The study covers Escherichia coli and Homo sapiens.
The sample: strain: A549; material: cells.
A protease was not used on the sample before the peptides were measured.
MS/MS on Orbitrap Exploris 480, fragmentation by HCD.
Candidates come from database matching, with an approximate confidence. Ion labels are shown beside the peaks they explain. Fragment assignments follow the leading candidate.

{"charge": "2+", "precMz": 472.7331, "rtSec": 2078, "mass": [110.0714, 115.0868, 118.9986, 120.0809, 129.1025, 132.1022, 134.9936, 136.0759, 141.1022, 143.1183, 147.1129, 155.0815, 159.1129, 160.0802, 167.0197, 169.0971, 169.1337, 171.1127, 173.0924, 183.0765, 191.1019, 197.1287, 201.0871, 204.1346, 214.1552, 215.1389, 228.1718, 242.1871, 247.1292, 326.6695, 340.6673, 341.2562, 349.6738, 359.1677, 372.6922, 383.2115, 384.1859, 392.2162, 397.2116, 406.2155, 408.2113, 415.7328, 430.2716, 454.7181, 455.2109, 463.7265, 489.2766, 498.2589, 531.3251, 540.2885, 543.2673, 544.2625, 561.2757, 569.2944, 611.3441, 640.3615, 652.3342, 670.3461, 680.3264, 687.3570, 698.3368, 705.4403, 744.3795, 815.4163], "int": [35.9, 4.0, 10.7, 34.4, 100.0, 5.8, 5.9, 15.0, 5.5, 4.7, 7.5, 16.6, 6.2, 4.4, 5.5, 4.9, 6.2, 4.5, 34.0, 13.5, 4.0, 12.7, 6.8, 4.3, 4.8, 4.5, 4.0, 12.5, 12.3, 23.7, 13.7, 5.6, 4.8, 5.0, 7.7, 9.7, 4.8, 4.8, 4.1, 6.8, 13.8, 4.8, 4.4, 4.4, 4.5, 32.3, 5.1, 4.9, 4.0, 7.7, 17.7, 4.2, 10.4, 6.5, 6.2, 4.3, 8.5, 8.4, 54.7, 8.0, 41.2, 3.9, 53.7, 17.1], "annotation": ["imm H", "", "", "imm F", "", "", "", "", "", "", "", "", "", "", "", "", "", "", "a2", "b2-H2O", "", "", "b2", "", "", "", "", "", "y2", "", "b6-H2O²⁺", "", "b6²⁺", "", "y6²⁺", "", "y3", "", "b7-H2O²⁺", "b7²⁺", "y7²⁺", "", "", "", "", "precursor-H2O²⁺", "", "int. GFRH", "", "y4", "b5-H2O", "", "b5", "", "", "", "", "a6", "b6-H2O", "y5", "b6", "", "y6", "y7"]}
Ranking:
- EAGFRHID (0.99)
Calculated mass: 943.4512 Da | Precursor mass error: +0.5 ppm | Share of listed intensity explained: 55% | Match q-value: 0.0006 | Order not shown by the fragments: none